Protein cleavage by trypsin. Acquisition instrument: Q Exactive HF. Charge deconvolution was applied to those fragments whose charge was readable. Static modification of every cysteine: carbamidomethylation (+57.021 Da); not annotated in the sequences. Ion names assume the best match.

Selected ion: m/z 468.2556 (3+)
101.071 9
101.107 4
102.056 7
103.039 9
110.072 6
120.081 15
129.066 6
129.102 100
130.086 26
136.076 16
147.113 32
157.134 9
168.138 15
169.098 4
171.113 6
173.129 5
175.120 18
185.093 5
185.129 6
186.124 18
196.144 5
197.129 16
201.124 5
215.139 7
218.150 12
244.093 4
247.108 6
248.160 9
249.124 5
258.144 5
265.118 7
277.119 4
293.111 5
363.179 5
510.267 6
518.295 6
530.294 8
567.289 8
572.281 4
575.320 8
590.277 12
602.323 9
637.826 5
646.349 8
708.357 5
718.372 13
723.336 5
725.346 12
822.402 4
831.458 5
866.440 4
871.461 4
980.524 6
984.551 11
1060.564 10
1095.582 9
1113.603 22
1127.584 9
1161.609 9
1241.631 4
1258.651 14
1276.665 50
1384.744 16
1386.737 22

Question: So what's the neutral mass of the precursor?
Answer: M = (m/z − 1.00728) × 3 = 1401.745 Da.

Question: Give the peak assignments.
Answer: 147.113 (y1 +K), 218.150 (y2 +A), 590.277 (y5 +ENE), 718.372 (y6 +K), 831.458 (y7 +L), 1060.564 (y9 +TQ), 1161.609 (y10 +T), 129.102 (y1-H2O), 130.086 (y1-NH3), 201.124 (y2-NH3), 101.071 (a1), 101.107 (immonium K), 102.056 (immonium E)

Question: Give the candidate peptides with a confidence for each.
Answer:
* QLTTQLKENEAK	99%

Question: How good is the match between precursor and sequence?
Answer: Calculation gives m/z 468.2561, hence an error of -1.0 ppm.